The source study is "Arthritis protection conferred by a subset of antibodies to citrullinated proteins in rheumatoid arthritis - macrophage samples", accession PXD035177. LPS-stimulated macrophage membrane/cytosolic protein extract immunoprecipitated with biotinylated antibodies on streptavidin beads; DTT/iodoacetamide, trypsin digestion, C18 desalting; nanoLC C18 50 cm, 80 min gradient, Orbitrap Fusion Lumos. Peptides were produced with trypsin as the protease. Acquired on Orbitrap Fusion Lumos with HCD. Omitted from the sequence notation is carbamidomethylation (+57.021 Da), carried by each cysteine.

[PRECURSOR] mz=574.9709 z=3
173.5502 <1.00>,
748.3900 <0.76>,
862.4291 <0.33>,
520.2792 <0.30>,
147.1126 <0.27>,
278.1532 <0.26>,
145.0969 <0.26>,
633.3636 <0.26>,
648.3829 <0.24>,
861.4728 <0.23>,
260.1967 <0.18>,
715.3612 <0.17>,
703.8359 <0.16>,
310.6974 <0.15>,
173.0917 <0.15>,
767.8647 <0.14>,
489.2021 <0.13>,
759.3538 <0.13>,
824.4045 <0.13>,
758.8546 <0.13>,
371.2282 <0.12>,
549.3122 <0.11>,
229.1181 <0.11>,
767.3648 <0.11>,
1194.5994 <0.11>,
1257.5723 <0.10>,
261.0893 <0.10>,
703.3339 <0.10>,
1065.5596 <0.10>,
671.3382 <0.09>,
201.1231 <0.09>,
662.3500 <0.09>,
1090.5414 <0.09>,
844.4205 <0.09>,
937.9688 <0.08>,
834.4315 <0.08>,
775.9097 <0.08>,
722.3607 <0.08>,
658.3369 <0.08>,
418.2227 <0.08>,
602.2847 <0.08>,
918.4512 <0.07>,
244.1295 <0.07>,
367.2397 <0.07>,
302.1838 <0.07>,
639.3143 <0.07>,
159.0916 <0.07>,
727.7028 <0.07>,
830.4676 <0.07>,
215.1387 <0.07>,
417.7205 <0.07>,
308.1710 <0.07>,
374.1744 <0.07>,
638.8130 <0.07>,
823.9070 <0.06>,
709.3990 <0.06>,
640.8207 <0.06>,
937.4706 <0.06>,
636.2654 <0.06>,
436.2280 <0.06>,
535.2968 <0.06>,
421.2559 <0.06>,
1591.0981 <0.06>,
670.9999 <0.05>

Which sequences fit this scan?
TADKIEGFLDIMEIK 99%

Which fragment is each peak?
mz,ion
748.3900,y6
862.4291,b8
520.2792,y4
147.1126,y1
145.0969,a2
633.3636,y5
861.4728,y7
260.1967,y2
715.3612,b7
173.0917,b2
489.2021,internal DIME
371.2282,y3-H2O
229.1181,internal LD
1194.5994,y10
261.0893,internal ME
1065.5596,y9
201.1231,internal LD-CO
1090.5414,b10
844.4205,b8-H2O
834.4315,a8
775.9097,y13^2
658.3369,b6
244.1295,internal DK
374.1744,internal IME
Probable co-eluting peptide: LGLHQVLQELREIENEDMK [z=4] - y2 278.1532, b4 421.2559, b5 549.3122, y5 636.2654, b6 648.3829